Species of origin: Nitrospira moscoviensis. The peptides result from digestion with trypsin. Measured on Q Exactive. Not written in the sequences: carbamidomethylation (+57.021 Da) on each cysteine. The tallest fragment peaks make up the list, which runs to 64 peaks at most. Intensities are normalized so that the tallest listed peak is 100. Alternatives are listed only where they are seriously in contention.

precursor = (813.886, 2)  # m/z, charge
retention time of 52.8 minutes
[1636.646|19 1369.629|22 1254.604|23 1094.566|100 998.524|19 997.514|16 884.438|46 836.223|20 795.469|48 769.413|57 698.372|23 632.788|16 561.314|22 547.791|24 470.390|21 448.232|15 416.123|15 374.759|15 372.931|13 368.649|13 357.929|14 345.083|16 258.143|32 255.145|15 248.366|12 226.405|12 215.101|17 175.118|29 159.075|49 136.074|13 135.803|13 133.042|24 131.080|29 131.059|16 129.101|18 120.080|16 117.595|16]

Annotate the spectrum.
131.08 a2+, 133.04 imm. C(cam), 159.08 b2+, 175.12 y1+, 215.10 internal-VD, 258.14 b3+, 448.23 y3+, 547.79 y9++, 561.31 y4+, 698.37 y5+, 769.41 y6+, 884.44 y7+, 997.51 y8+, 998.52 y8+ 13C, 1094.57 y9+, 1254.60 y10+, 1369.63 y11+

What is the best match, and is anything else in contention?
SAVDCPIDAHLCLR (confident, 99%)

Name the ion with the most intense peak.
What appears at m/z 1094.566 is y9+, namely the last 9 residues (PIDAHLCLR), charge 1+.

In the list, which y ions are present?
y1, y3, y4, y5, y6, y7, y8, y9, y10 and y11.